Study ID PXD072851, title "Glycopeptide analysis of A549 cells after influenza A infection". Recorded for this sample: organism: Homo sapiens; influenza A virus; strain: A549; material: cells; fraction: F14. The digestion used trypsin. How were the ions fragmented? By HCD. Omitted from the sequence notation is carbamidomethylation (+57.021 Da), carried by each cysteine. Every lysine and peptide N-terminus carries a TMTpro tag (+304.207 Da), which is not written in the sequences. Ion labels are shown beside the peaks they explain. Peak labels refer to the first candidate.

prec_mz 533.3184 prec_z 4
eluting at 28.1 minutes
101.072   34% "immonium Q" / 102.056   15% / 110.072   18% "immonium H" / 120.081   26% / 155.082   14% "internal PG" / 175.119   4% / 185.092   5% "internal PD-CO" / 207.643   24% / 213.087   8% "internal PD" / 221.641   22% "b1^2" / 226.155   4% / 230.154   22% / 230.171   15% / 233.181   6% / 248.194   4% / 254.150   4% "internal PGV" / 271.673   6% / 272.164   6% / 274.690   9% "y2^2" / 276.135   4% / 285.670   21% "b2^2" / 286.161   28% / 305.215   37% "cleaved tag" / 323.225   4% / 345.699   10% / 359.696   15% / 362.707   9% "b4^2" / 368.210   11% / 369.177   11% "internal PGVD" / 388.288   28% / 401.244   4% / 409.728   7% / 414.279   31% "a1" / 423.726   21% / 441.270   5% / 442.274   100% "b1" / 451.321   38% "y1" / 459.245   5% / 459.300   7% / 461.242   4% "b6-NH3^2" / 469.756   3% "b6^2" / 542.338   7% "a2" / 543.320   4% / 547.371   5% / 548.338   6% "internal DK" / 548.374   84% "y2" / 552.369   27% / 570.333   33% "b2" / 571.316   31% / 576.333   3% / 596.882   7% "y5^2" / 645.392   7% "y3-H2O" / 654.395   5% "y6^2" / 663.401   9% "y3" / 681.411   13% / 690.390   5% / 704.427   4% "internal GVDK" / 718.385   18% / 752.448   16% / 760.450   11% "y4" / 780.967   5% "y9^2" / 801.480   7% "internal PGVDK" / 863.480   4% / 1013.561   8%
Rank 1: HQPGVDKPDPK, probability 99%
PTMs: only the fixed ones; Monoisotopic mass: 2129.2415 Da; Backbone bonds with an ion: 9 of 10; Species: Homo sapiens; Neutral mass: 2129.244 Da; Residues whose order the peaks leave open: P3-G4